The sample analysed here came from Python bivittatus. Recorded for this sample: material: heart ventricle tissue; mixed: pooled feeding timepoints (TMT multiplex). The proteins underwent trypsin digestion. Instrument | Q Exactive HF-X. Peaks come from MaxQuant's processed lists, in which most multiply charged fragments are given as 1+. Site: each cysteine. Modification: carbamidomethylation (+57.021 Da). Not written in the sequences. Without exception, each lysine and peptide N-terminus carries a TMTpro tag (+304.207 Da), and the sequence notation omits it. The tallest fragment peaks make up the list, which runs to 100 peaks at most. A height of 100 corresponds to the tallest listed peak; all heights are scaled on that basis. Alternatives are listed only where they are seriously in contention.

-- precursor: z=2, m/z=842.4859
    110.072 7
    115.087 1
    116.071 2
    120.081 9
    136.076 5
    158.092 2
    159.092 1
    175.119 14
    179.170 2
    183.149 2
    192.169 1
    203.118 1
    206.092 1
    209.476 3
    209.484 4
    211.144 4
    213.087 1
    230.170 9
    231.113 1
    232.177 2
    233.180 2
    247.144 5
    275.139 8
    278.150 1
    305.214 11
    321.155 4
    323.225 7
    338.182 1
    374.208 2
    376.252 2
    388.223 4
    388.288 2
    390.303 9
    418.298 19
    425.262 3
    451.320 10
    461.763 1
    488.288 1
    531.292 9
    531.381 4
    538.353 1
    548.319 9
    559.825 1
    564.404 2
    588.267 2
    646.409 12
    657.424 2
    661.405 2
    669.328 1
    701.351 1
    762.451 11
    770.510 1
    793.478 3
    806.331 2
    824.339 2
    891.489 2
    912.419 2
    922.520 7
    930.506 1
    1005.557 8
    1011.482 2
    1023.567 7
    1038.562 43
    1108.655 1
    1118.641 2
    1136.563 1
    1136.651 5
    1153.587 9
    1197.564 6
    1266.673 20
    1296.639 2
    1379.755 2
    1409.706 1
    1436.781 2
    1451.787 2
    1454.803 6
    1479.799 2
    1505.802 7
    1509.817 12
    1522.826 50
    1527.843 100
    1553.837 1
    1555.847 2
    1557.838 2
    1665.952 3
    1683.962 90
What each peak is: 175.12 y1 +R, 338.18 y2 +Y, 548.32 y4 +PL, 661.41 y5 +L, 762.45 y6 +T, 891.49 y7 +E, 1038.56 y8 +F, 1153.59 y9 +D, 1266.67 y10 +L, 418.30 b1 +I, 531.38 b2 +L, 646.41 b3 +D, 793.48 b4 +F, 922.52 b5 +E, 1023.57 b6 +T, 1136.65 b7 +L, 158.09 y1-NH3, 321.16 y2-NH3, 531.29 y4-NH3, 1136.56 y9-NH3, 1005.56 b6-H2O, 1118.64 b7-H2O, 390.30 a1, 1108.66 a7, 1683.96 parent, 374.21 PLY internal, 120.08 immonium F, 136.08 immonium Y, 305.21 tag ion
Peptide candidates: {"ILDFETLPLYR": 0.99}
PTMs: only the fixed ones
Theoretical neutral mass: 1682.9568 Da
Error: +0.3 ppm
Bond coverage: 9 of 10
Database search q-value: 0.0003
From protein: Protocadherin Fat 1 isoform X1 (FAT1, A0A9F5MUY0)
Location: 1727-1737
Residues whose order the peaks leave open: P8-L9